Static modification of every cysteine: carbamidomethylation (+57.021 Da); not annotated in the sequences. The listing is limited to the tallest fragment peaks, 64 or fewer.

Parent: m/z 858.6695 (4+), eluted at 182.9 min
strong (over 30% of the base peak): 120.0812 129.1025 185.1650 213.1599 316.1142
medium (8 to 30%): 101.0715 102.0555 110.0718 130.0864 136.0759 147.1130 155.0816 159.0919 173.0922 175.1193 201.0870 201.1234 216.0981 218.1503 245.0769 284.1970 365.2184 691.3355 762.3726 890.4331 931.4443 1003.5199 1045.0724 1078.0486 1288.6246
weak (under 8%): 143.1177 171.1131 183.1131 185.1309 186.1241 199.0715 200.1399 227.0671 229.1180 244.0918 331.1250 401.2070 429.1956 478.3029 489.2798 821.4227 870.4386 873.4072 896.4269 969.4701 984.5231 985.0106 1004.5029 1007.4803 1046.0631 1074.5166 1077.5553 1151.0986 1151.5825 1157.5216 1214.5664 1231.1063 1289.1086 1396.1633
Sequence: LVAEDLSQDCFWTKVKEDRFENNELFAK
Conf.: very likely
Chemical formula: C153H231N39O49S; Theoretical neutral mass: 3430.6504 Da; Intensity explained: 71%; Neutral mass: 3430.649 Da; Stretches of unproven order: L1-V2, E4-L6, S7-Q8, T13-E24
Assignments:
* 185.1650 = a2
* 129.1025 = y1-18
* 213.1599 = b2
* 316.1142 = int AED
* 120.0812 = imm. F
* 147.1130 = y1
* 201.1234 = y2-17
* 201.0870 = int AE
* 173.0922 = int AE-28
* 218.1503 = y2
* 130.0864 = y1-17
* 365.2184 = y3
* 1288.6246 = y20^2
* 245.0769 = int ED
* 102.0555 = imm. E
* 159.0919 = imm. W
* 284.1970 = b3
* 101.0715 = imm. Q
* 1078.0486 = y17^2 M+1
* 216.0981 = int SQ
* 229.1180 = int DL
* 171.1131 = int VA
* 984.5231 = y16^2
* 227.0671 = int ED-18
* 331.1250 = int SQD
* 1231.1063 = y19^2
* 478.3029 = y4
* 1151.0986 = y18^2
* 143.1177 = int VA-28
* 1077.5553 = y17^2
* 429.1956 = int AEDL
* 244.0918 = int QD
* 1396.1633 = y22^2
* 200.1399 = y2-18
* 183.1131 = y3^2

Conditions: The sample was prepared from Homo sapiens. Sample conditions: material: peripheral blood mononuclear cells; treatment: untreated control; extract: cytoplasmic proteins; method: LC-MS/MS, Q Exactive. Digestion was done with trypsin. Fragmentation method: HCD.